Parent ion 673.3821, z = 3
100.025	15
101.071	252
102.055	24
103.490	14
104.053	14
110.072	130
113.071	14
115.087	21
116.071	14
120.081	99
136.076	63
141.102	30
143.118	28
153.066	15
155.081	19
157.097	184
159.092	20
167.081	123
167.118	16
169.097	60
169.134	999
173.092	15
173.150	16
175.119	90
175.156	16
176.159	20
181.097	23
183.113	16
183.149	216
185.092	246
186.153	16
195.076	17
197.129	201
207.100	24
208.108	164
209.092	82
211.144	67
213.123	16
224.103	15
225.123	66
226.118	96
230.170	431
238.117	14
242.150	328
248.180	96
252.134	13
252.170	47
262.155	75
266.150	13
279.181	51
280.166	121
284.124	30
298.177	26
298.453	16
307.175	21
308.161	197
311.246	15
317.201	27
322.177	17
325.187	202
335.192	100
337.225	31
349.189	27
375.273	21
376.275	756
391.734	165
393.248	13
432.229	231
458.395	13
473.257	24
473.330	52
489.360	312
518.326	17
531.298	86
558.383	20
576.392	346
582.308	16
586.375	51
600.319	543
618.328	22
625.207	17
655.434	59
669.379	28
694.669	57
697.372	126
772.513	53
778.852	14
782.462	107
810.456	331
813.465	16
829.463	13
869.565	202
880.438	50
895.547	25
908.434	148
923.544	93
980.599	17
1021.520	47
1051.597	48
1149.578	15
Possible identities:
1) (+229.16)-SDVS(+79.97)PIIQPVPSIK(+229.16): 0.99
Backbone bonds with an ion: 11 of 13 | Species: Homo sapiens | Neutral mass: 2017.124 Da | Stretches of unproven order: S4-I6
Explained peaks: imm Q (101.07) | whole tag (230.17) | int(PSI-H2O) (280.17) | int(PSI) (298.18) | b1 (317.20) | int(QPV) (325.19) | y4++ (337.23) | y1 (376.28) | b2 (432.23) | y2 (489.36) | b3 (531.30) | y3-H2O (558.38) | y3 (576.39) | b4-H3PO4 (600.32) | y4-H2O (655.43) | b5-H3PO4 (697.37) | y5 (772.51) | b6-H3PO4 (810.46) | y6 (869.57) | a6 (880.44) | b6 (908.43) | b7-H3PO4 (923.54) | y7-NH3 (980.60) | b7 (1021.52) | b8-H3PO4 (1051.60) | b8 (1149.58)

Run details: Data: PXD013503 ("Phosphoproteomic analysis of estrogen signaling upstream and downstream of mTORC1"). Biological source: Homo sapiens. Sample details: strain: MCF-7; material: cells; mixed conditions: estrogen; estrogen plus rapamycin. Instrument | Q Exactive.